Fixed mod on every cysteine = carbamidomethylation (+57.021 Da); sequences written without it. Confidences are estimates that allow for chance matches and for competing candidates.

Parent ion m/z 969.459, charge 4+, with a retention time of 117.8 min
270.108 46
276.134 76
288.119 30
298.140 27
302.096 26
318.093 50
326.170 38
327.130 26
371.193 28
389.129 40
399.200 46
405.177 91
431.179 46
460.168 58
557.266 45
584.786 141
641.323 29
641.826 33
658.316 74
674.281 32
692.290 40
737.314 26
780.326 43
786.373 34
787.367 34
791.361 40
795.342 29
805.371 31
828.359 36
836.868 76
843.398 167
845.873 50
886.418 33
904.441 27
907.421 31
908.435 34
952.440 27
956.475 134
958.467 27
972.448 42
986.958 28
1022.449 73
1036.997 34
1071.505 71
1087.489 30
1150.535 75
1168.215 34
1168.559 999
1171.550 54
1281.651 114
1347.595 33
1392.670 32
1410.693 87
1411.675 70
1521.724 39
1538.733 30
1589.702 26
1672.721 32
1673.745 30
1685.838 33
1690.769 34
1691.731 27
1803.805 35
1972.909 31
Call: LSDDAAYVHLCTNETIVGTEFQEIPDIGQTGTHDK
ID confidence: firm, 99%
PTMs: only the fixed ones | Chemical formula: C166H256N44O61S | Monoisotopic mass: 3873.8003 Da | Share of listed intensity explained: 78% | Bond coverage: 19 of 34 | Protein: Phosphoserine aminotransferase (serC, Q1LQH5)
Explained peaks:
270.11,GTE-H2O internal
276.13,FQ internal
288.12,GTE internal
298.14,b3-H2O
302.10,DDA internal
318.09,SDD internal
326.17,IPD internal
371.19,QEI internal
389.13,SDDA internal
399.20,y3
405.18,EFQ internal
431.18,b4
557.27,y5
584.79,y11²⁺
641.32,y12²⁺
641.83,y12²⁺ isotope
658.32,y6
786.37,y7
795.34,b14²⁺
836.87,b15-H2O²⁺
843.40,y8
845.87,b15²⁺
956.48,y9
958.47,y17²⁺
972.45,b9
986.96,y18²⁺
1071.51,y10
1150.54,y11-H2O
1168.56,y11
1281.65,y12
1392.67,y13-H2O
1410.69,y13
1521.72,y14-NH3
1538.73,y14
1589.70,b14
1672.72,b15-H2O
1673.75,b15-NH3
1685.84,y15
1690.77,b15
1803.81,b16
1972.91,y18

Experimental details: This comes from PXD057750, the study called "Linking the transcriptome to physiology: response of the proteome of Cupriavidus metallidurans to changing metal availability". Biological source: Cupriavidus metallidurans CH34. Sample details: medium: Tris-buffered mineral salt medium with sodium gluconate. Enzyme: trypsin. Fragmentation was carried out by HCD, with Orbitrap Exploris 480 as the instrument.